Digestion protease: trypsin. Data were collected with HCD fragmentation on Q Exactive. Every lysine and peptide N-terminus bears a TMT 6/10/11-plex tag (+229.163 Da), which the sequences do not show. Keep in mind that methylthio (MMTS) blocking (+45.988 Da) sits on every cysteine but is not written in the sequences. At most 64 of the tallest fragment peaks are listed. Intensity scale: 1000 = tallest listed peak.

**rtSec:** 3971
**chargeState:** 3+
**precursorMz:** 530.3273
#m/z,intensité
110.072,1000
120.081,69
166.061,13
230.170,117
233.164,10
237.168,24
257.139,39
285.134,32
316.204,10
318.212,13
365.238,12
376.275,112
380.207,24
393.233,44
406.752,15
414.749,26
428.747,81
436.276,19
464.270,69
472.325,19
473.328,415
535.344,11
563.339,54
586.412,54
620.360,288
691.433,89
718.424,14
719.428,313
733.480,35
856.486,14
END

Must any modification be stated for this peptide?
Negative.

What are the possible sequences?
YAVGVHFLPK, 99%

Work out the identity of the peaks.
| m/z | ion |
|---|---|
| 110.072 | imm. H |
| 120.081 | imm. F |
| 230.170 | intact tag |
| 237.168 | y2++ |
| 257.139 | int(HF-CO) |
| 285.134 | int(HF) |
| 365.238 | a1 |
| 376.275 | y1 |
| 393.233 | b1 |
| 428.747 | b6++ |
| 436.276 | a2 |
| 464.270 | b2 |
| 473.328 | y2 |
| 535.344 | a3 |
| 563.339 | b3 |
| 586.412 | y3 |
| 620.360 | b4 |
| 691.433 | a5 |
| 719.428 | b5 |
| 733.480 | y4 |
| 856.486 | b6 |

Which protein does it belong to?
Adenosylhomocysteinase (AHCY, G1SVH0), residues 483 to 492; the same sequence is also encoded elsewhere (other genes: 1).

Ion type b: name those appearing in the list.
b1, b2, b3, b4, b5 and b6.

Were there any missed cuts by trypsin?
There are none.

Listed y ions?
y1, y2, y3 and y4.